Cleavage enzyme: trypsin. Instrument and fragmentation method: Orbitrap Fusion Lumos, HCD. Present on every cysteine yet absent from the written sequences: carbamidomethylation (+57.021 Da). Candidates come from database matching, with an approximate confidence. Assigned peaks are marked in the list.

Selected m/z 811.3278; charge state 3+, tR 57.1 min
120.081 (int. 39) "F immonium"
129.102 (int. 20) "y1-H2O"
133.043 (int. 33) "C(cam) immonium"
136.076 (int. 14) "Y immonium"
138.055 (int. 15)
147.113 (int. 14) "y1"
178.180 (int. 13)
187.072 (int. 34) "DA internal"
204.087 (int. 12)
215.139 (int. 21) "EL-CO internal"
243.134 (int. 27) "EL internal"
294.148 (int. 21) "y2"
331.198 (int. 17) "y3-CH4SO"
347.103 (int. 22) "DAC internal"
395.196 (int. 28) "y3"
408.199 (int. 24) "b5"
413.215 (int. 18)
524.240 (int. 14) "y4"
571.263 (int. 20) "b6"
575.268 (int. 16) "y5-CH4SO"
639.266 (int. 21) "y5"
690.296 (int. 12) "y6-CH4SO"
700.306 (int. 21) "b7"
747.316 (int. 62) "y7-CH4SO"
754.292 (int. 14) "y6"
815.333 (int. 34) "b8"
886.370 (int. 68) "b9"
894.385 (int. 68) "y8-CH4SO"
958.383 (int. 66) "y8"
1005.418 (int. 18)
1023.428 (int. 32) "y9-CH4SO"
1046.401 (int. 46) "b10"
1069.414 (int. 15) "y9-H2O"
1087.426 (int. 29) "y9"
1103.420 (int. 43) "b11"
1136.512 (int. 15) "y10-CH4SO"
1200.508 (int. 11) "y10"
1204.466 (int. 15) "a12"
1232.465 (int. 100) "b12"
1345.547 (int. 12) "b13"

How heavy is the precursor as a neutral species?
2430.962 Da, from (m/z − 1.00728) × 3.

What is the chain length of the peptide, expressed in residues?
It contains 22 residues.

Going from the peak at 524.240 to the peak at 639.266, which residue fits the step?
Subtraction gives 115.026, which matches the residue mass of aspartate (D) (115.027).

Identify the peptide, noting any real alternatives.
GGGVHYEDACGELEFGDDETM[Oxidation]K
Confidence: high

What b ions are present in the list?
b5, b6, b7, b8, b9, b10, b11, b12 and b13.